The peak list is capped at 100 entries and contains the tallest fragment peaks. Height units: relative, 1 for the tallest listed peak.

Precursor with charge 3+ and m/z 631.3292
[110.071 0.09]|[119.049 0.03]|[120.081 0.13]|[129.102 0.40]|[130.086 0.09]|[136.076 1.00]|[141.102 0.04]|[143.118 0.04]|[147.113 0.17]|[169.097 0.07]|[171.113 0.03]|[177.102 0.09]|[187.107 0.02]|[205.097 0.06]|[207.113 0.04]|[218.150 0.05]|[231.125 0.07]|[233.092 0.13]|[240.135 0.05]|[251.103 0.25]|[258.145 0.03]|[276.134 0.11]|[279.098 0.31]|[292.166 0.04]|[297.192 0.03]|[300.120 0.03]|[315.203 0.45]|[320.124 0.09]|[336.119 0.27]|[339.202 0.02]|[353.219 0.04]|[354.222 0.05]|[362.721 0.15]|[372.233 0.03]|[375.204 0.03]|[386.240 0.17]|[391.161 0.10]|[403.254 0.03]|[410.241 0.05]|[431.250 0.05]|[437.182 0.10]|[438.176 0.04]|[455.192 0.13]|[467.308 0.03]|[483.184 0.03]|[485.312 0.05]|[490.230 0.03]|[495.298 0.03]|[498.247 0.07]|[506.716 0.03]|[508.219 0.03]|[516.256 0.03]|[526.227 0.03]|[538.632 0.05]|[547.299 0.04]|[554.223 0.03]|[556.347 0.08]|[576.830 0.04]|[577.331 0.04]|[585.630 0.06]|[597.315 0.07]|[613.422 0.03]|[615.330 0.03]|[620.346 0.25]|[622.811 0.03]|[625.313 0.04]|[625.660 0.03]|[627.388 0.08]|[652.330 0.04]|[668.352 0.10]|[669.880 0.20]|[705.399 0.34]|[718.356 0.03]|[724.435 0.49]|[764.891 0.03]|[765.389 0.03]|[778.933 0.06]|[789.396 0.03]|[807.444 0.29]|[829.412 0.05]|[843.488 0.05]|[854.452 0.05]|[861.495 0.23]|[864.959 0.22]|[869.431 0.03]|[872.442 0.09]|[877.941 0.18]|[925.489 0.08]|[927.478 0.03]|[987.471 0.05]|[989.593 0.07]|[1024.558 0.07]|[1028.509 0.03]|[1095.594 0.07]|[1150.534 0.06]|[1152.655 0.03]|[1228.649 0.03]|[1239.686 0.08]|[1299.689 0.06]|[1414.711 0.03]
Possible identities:
  YDGFAVSYKHPAAVAPAK - 0.99
Chemical formula: C89H130N22O24; Monoisotopic mass: 1890.9628 Da; Intensity explained: 78%; Bond coverage: 17 of 17; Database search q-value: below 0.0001; Protein match: Tetratricopeptide repeat protein (Amuc_0543, B2UP11); Neutral mass: 1890.966 Da; Order not fixed by the main ion series: none
Labelled peaks:
  110.071 H immonium
  120.081 F immonium
  129.102 y1-H2O
  130.086 y1-NH3
  136.076 Y immonium
  141.102 int. PA-CO
  143.118 int. AV-CO
  147.113 y1
  169.097 int. PA
  171.113 int. AV
  177.102 int. GF-CO
  187.107 int. VS
  205.097 int. GF
  218.150 y2
  240.135 int. PAA
  251.103 a2
  258.145 int. AVS
  276.134 int. GFA
  279.098 b2
  292.166 int. YK
  297.192 y3-H2O
  315.203 y3
  320.124 int. DGF
  336.119 b3
  339.202 int. PAAV
  362.721 y8^2+
  375.204 int. GFAV
  386.240 y4
  391.161 int. DGFA
  410.241 int. PAAVA
  431.250 y9^2+
  455.192 a4
  483.184 b4
  485.312 y5
  495.298 y10^2+
  516.256 int. SYKH
  526.227 a5
  538.632 y16^3+
  554.223 b5
  556.347 y6
  576.830 y11^2+
  577.331 y11^2+ 13C
  620.346 y12^2+
  627.388 y7
  669.880 y13^2+
  705.399 y14^2+
  724.435 y8
  778.933 y15^2+
  789.396 b15^2+
  807.444 y16^2+
  829.412 b16-NH3^2+
  861.495 y9
  864.959 y17^2+
  989.593 y10
  1150.534 b10-H2O
  1152.655 y11
  1239.686 y12

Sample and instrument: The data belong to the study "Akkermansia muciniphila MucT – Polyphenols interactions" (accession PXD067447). The analysed material came from Akkermansia muciniphila ATCC BAA-835. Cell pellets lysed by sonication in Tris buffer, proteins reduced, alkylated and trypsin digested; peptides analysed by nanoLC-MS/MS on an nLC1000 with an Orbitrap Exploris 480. Experimental condition: strain: MucT (ATCC BAA-835); material: cells; medium: basal medium; treatment: vehicle control; time: 21 h. Cleavage enzyme: trypsin. Tandem mass spectra were obtained on Orbitrap Exploris 480 by means of HCD fragmentation.